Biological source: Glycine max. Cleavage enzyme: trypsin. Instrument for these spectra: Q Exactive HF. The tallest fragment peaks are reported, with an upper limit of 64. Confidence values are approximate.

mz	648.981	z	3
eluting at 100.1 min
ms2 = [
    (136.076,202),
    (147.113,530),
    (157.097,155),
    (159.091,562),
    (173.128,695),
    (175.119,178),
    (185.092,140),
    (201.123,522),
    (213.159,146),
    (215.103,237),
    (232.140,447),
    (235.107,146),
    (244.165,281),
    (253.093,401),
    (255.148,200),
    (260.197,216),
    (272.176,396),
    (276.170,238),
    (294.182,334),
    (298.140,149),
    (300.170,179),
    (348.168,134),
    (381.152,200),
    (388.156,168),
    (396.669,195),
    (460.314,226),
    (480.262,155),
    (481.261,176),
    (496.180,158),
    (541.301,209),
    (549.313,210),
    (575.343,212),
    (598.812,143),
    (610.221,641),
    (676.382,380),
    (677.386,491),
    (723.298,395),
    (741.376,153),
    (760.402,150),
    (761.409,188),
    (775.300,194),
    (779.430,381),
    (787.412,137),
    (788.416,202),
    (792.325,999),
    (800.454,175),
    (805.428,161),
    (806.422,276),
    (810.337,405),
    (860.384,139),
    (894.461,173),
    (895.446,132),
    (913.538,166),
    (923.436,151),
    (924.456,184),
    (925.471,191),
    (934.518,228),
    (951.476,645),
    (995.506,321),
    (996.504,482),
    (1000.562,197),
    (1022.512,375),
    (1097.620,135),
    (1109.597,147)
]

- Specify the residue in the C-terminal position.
  K = lysine.

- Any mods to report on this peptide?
  No, none.

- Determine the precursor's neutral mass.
  The m/z less the proton mass (1.00728), all multiplied by 3, is 1943.921 Da.

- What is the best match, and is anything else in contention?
  DHQDNLSLAGDGFDTVIK
Probability correct: 0.99

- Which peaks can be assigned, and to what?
  y1 (147.113), b2 (253.093), y2 (260.197), b3 (381.152), b7-H2O^2 (396.669), y4 (460.314), b4 (496.180), y5 (575.343), b5 (610.221), b6 (723.298), y7-H2O (761.409), y7 (779.430), b7-H2O (792.325), b7 (810.337), y8 (894.461), y9 (951.476), y10 (1022.512)

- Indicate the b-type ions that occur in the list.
  b2, b3, b4, b5, b6 and b7.

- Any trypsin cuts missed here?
  There are none.

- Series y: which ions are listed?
  y1, y2, y4, y5, y7, y8, y9 and y10.